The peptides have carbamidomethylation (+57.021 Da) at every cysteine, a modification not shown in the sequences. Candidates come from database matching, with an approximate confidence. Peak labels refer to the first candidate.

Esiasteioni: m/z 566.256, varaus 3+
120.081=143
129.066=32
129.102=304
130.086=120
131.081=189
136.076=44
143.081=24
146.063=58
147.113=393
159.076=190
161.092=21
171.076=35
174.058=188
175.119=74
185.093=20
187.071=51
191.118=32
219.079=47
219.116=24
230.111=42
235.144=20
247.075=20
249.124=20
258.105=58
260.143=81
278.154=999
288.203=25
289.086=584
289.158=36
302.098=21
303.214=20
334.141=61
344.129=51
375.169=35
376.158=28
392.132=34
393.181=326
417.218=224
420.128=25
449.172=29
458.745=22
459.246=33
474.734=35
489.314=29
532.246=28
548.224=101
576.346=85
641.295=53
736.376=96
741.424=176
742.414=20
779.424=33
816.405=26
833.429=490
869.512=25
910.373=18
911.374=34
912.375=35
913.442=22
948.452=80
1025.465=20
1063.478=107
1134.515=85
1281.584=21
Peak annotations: 175.119 -> y1, 303.214 -> y2, 489.314 -> y4, 576.346 -> y5, 736.376 -> y6, 833.429 -> y7, 417.218 -> y7^2, 948.452 -> y8, 474.734 -> y8^2, 1063.478 -> y9, 532.246 -> y9^2, 1134.515 -> y10, 1281.584 -> y11, 641.295 -> y11^2, 159.076 -> b2, 230.111 -> b3, 816.405 -> y7-17, 131.081 -> a2, 302.098 -> int. ADD, 334.141 -> int. GEF, 120.081 -> imm. F
Putative peptide: SAAGEFADDPCSSVKR
Conf.: secure
Modified residues: only the fixed ones
Elemental formula: C69H109N21O27S
Calculated monoisotopic mass: 1695.7522 Da
Explained intensity: 33%
Bonds covered: 12 of 15
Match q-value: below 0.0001
Protein match: Catenin alpha-1 (Ctnna1, P26231)
Measured neutral mass: 1695.746 Da

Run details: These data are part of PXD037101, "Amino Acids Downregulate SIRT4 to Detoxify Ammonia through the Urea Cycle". Sampled organism(s): Mus musculus. Sample details: material: liver; extract: carbamyl-lysine peptide immunoenrichment. The proteins had been digested by trypsin. Note that the data were acquired on Orbitrap Fusion Lumos with HCD fragmentation.